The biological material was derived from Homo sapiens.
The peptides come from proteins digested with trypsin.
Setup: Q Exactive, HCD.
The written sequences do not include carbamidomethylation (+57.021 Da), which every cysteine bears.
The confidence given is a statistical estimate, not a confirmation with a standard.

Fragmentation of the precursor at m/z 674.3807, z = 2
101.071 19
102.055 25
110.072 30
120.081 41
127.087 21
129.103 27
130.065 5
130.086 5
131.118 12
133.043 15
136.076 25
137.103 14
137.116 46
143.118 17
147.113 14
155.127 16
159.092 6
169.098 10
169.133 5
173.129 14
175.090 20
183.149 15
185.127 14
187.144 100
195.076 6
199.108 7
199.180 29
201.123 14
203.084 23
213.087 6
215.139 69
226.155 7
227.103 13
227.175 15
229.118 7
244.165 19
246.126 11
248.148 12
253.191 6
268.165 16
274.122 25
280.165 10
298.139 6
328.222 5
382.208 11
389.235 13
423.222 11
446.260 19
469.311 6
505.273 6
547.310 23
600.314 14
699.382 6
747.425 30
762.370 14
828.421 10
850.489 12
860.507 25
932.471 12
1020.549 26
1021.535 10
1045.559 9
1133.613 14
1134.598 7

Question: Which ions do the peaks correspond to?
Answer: {"110.072": "imm(H)", "133.043": "imm(C(cam))", "137.116": "y_1-H2O", "155.127": "y_1", "187.144": "a_2", "215.139": "b_2", "328.222": "b_3", "389.235": "y_3", "446.260": "y_4", "547.310": "y_5", "747.425": "y_7", "860.507": "y_8", "1020.549": "y_9", "1133.613": "y_10"}

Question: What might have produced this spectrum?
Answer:
1. TLLCLSLTGPHK(+8.01) - firm

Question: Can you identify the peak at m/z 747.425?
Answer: The m/z 747.425 peak is y_7, meaning the last 7 residues (SLTGPHK), charge 1+.

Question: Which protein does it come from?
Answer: Protein RRP5 homolog (PDCD11, Q14690), residues 1215 to 1226.

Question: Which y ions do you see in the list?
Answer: y1, y3, y4, y5, y7, y8, y9 and y10.